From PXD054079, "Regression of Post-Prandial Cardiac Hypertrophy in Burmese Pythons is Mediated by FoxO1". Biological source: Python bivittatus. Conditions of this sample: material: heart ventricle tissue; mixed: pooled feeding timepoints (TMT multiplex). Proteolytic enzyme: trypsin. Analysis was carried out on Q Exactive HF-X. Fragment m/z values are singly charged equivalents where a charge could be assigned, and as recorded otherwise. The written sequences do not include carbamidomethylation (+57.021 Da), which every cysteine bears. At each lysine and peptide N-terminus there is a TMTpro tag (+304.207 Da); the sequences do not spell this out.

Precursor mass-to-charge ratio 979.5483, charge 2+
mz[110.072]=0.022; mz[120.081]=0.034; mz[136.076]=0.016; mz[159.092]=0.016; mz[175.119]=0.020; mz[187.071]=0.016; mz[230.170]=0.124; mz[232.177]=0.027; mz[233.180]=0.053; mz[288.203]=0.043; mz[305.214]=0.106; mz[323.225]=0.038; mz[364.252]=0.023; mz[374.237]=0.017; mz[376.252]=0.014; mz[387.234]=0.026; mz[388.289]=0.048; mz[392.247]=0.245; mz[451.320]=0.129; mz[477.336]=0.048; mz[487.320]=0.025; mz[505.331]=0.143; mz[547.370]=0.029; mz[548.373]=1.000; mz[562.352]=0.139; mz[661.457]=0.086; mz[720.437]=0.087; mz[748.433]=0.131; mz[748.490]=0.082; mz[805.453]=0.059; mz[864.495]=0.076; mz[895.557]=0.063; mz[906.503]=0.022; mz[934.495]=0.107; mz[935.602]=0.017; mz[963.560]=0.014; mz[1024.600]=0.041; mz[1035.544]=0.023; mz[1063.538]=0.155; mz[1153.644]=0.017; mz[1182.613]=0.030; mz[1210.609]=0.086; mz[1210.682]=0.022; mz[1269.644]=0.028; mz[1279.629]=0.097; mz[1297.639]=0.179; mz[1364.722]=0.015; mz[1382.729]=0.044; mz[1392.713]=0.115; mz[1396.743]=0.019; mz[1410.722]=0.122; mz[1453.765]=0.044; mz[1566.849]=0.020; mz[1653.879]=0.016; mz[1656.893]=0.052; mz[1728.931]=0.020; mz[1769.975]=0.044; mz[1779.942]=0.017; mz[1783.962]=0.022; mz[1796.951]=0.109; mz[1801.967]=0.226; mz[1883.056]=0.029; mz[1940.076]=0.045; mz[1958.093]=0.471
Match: SIGWGEEFSLPK
Assignment confidence: 99%
Modifications: only the fixed ones; Elemental formula: C79[13C]14H142N16[15N]4O25; Calculated mass: 1957.0806 Da; Error: +0.7 ppm; Protein match: Protein archease (ZBTB8OS, A0A9F5J2D2); Species: Python bivittatus
Ion assignments:
mz[110.072]=0.022 [none]; mz[120.081]=0.034 [immonium F]; mz[136.076]=0.016 [none]; mz[159.092]=0.016 [immonium W]; mz[175.119]=0.020 [none]; mz[187.071]=0.016 [internal-GE]; mz[230.170]=0.124 [none]; mz[232.177]=0.027 [none]; mz[233.180]=0.053 [none]; mz[288.203]=0.043 [none]; mz[305.214]=0.106 [whole tag]; mz[323.225]=0.038 [none]; mz[364.252]=0.023 [a1]; mz[374.237]=0.017 [none]; mz[376.252]=0.014 [none]; mz[387.234]=0.026 [none]; mz[388.289]=0.048 [none]; mz[392.247]=0.245 [b1]; mz[451.320]=0.129 [y1]; mz[477.336]=0.048 [a2]; mz[487.320]=0.025 [b2-H2O]; mz[505.331]=0.143 [b2]; mz[547.370]=0.029 [none]; mz[548.373]=1.000 [y2]; mz[562.352]=0.139 [b3]; mz[661.457]=0.086 [y3]; mz[720.437]=0.087 [a4]; mz[748.433]=0.131 [b4]; mz[748.490]=0.082 [y4]; mz[805.453]=0.059 [b5]; mz[864.495]=0.076 [none]; mz[895.557]=0.063 [y5]; mz[906.503]=0.022 [a6]; mz[934.495]=0.107 [b6]; mz[935.602]=0.017 [none]; mz[963.560]=0.014 [none]; mz[1024.600]=0.041 [y6]; mz[1035.544]=0.023 [a7]; mz[1063.538]=0.155 [b7]; mz[1153.644]=0.017 [y7]; mz[1182.613]=0.030 [a8]; mz[1210.609]=0.086 [b8]; mz[1210.682]=0.022 [none]; mz[1269.644]=0.028 [a9]; mz[1279.629]=0.097 [b9-H2O]; mz[1297.639]=0.179 [b9]; mz[1364.722]=0.015 [none]; mz[1382.729]=0.044 [a10]; mz[1392.713]=0.115 [b10-H2O]; mz[1396.743]=0.019 [y9]; mz[1410.722]=0.122 [b10]; mz[1453.765]=0.044 [y10]; mz[1566.849]=0.020 [y11]; mz[1653.879]=0.016 [none]; mz[1656.893]=0.052 [none]; mz[1728.931]=0.020 [none]; mz[1769.975]=0.044 [none]; mz[1779.942]=0.017 [none]; mz[1783.962]=0.022 [none]; mz[1796.951]=0.109 [none]; mz[1801.967]=0.226 [none]; mz[1883.056]=0.029 [none]; mz[1940.076]=0.045 [none]; mz[1958.093]=0.471 [parent]